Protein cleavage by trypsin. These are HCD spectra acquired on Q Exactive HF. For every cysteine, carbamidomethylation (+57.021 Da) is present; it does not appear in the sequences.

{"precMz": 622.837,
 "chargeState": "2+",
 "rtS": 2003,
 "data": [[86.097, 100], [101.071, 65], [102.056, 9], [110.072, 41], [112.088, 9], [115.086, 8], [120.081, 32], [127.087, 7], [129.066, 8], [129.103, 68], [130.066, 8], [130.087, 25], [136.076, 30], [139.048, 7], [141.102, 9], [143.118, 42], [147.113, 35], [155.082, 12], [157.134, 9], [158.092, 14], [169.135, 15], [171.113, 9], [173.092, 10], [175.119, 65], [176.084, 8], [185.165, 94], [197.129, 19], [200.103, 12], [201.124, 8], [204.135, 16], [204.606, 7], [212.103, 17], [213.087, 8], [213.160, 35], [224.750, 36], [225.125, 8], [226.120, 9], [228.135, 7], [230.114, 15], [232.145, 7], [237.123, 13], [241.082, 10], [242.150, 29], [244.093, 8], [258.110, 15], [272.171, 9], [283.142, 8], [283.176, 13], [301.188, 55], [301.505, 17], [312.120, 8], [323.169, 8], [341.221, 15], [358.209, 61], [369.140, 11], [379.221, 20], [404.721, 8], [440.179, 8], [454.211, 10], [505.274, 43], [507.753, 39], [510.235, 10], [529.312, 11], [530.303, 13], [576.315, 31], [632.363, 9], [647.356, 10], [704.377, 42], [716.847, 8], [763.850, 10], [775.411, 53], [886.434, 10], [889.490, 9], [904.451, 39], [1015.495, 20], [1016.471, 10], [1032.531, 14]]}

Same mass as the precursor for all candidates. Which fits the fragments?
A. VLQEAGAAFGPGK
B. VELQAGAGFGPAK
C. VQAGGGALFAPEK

Answer: A

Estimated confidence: secure, 99%
Fragment matches: 86.097 imm(L/I) | 101.071 imm(Q) | 102.056 imm(E) | 120.081 imm(F) | 127.087 internal GP-CO | 129.066 internal AG | 129.103 y1-H2O | 130.087 y1-NH3 | 147.113 y1 | 155.082 internal GP | 185.165 a2 | 200.103 internal AGA | 204.135 y2 | 212.103 internal GPG | 213.160 b2 | 230.114 internal QE-CO | 242.150 internal LQ | 258.110 internal QE | 283.176 y3-H2O | 301.188 y3 | 341.221 b3 | 358.209 y4 | 505.274 y5 | 507.753 y11-H2O++ | 576.315 y6 | 647.356 y7 | 704.377 y8 | 775.411 y9 | 886.434 y10-H2O | 904.451 y10 | 1015.495 y11-NH3